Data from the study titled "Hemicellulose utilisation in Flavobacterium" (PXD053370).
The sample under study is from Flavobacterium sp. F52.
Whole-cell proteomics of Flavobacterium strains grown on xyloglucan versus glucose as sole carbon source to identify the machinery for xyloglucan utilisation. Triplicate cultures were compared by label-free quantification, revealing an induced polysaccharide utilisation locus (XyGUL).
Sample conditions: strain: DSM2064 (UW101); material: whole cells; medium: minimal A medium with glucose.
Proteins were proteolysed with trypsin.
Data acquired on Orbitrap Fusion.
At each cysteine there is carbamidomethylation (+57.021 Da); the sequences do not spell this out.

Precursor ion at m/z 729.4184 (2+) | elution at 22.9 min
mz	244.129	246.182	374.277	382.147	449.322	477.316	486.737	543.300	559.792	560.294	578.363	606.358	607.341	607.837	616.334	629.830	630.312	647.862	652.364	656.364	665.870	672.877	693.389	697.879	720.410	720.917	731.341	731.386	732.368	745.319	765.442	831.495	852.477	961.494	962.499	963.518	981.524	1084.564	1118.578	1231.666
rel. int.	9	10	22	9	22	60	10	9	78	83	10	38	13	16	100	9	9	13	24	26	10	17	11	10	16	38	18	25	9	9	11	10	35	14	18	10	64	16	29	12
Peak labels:
ion	m/z
internal DK	244.129
y_2	246.182
y_3	374.277
a_4	449.322
b_4	477.316
y_9++	559.792
y_9++ 13C	560.294
a_5	578.363
b_5	606.358
y_10++	616.334
y_5	652.364
b_11++	656.364
y_11++	672.877
b_6	693.389
parent-H2O++	720.410
y_6	765.442
y_7	852.477
y_8-H2O	963.518
y_8	981.524
b_9	1084.564
y_9	1118.578
y_10	1231.666
Ranked matches:
#1 LIIHESIYDKVK (confidence 99%)
Error: -4.6 ppm
Intensity explained: 74%
Cleavages seen: 10 of 11
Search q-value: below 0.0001
Precursor neutral mass: 1456.822 Da
Stretches of unproven order: Y8-D9